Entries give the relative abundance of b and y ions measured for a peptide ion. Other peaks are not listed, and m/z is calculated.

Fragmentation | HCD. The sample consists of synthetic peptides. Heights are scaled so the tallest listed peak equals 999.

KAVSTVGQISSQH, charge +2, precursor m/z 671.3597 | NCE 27
156.077,999 [y1] | 200.139,180 [b2] | 284.135,80 [y2] | 299.208,380 [b3] | 371.167,230 [y3] |
386.240,140 [b4] | 442.764,40 [b9(2+)] | 458.199,490 [y4] | 478.743,20 [y9(2+)] | 486.280,30 [b10(2+)] |
487.287,190 [b5] | 571.283,240 [y5] | 571.794,30 [y11(2+)] | 586.356,360 [b6] | 643.377,60 [b7] |
699.342,60 [y6] | 756.363,829 [y7] | 771.436,160 [b8] | 855.432,320 [y8] | 884.520,270 [b9] |
956.480,260 [y9] | 971.552,120 [b10] | 1043.512,559 [y10] | 1058.584,70 [b11] | 1142.580,260 [y11] |
1186.643,320 [b12] | 1213.617,210 [y12]

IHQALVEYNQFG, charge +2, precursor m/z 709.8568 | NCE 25
223.108,699 [y2] | 251.150,240 [b2] | 351.166,170 [y3] | 379.209,150 [b3] | 450.246,130 [b4] |
465.209,100 [y4] | 477.756,120 [b8(2+)] | 534.777,240 [b9(2+)] | 563.330,430 [b5] | 598.807,999 [b10(2+)] |
662.398,999 [b6] | 672.341,440 [b11(2+)] | 791.441,649 [b7] | 954.504,490 [b8] | 1068.547,440 [b9] |
1196.606,759 [b10]

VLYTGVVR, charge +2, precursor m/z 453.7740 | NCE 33
175.119,80 [y1] | 213.160,170 [b2] | 274.187,20 [y2] | 373.256,10 [y3] | 430.277,190 [y4] |
531.325,390 [y5] | 694.388,999 [y6] | 807.472,200 [y7]

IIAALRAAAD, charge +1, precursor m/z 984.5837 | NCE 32
227.175,350 [b2] | 298.213,579 [b3] | 369.250,869 [b4] | 482.334,240 [b5] | 503.257,240 [y5] |
638.435,939 [b6] | 709.472,240 [b7] | 780.509,320 [b8] | 851.546,999 [b9]

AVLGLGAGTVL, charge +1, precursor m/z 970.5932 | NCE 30
171.113,230 [b2] | 231.170,110 [y2] | 284.197,307 [b3] | 341.218,999 [b4] | 389.239,77 [y4] |
454.302,395 [b5] | 511.324,483 [b6] | 517.298,263 [y6] | 582.361,472 [b7] | 630.382,110 [y7] |
639.382,241 [b8] | 687.404,88 [y8] | 740.430,263 [b9] | 800.488,154 [y9] | 839.499,88 [b10]